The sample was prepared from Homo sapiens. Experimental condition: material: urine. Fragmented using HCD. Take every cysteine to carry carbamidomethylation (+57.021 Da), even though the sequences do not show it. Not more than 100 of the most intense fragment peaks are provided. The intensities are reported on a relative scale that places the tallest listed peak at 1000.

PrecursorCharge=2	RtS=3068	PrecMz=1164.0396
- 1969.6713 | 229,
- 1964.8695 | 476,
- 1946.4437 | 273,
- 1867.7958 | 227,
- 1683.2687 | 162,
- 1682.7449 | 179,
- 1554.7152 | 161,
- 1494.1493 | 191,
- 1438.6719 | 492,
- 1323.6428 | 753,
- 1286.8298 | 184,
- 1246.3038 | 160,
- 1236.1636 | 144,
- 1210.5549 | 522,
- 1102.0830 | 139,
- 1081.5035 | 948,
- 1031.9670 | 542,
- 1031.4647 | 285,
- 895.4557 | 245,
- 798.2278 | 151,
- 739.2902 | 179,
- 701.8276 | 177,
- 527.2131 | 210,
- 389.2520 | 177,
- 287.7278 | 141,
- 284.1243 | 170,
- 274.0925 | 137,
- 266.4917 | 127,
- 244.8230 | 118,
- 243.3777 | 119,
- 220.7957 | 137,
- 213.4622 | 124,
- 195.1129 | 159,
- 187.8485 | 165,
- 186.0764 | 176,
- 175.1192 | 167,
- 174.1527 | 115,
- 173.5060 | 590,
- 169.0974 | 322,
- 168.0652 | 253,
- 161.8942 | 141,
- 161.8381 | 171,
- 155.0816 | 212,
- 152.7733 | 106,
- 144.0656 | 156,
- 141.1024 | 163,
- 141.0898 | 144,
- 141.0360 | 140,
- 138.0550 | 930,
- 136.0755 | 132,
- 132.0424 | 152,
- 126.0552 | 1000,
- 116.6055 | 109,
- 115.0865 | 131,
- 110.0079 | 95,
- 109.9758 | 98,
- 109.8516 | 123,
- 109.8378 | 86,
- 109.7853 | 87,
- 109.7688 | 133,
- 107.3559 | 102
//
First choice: PAPPPGEGADDLEGEFTEETIR [99%]
Modified residues: none
Elemental formula: C100H151N25O39
Calculated mass: 2326.0601 Da
Error: +2.0 ppm
Share of listed intensity explained: 31%
Source protein: Collagen alpha-1(V) chain (COL5A1, P20908)
Protein positions: 389-410
Taxon: Homo sapiens
Observed mass: 2326.065 Da
Order taken from the database: P1-A2, P5-D10, E13-E15, F16-E19, T20-I21
Peaks accounted for:
141.1024: a2
169.0974: b2
175.1192: y1
284.1243: int(PGE)
389.2520: y3
527.2131: int(PGEGAD)
895.4557: y7
1031.4647: y19++
1031.9670: y19++ isotope
1210.5549: y10
1323.6428: y11
1438.6719: y12
1964.8695: y18